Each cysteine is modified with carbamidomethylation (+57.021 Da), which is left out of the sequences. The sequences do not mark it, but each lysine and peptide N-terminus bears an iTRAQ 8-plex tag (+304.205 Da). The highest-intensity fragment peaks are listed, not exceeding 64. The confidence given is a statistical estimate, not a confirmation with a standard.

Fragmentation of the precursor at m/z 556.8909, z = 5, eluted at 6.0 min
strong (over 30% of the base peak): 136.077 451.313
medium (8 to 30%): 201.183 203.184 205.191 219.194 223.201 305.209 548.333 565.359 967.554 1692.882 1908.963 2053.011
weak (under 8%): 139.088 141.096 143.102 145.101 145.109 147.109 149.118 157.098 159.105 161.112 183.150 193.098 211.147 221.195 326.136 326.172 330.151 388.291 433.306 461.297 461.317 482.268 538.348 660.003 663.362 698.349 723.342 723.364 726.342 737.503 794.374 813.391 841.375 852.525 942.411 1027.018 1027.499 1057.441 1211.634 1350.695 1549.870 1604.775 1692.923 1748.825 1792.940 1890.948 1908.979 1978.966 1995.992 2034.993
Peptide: KDDEDRPIDTDSGYNK
Est. probability: 0.50
Next best: KDDEDRPLDTDSGYNK, probability 0.50
Mass alone cannot separate the I and L versions.
Measured neutral mass: 2779.418 Da
Marked peaks, assuming the first: y1 451.313; y2 565.359; b1 737.503; b2 852.525; b3 967.554; b5 1211.634; b9 1692.882; b11 1908.979; b12 1995.992; b13 2053.011; b13++ 1027.018; y1-H2O 433.306; y2-NH3 548.333; y10-H2O++ 698.349; b6-NH3 1350.695; b11-H2O 1890.948; b12-NH3 1978.966; b13-H2O 2034.993; internal-DRPI 482.268; imm. Y 136.077; intact tag 305.209

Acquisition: Material from Arachis hypogaea was analysed. Proteins were proteolysed with trypsin. Acquisition was done on TripleTOF 5600.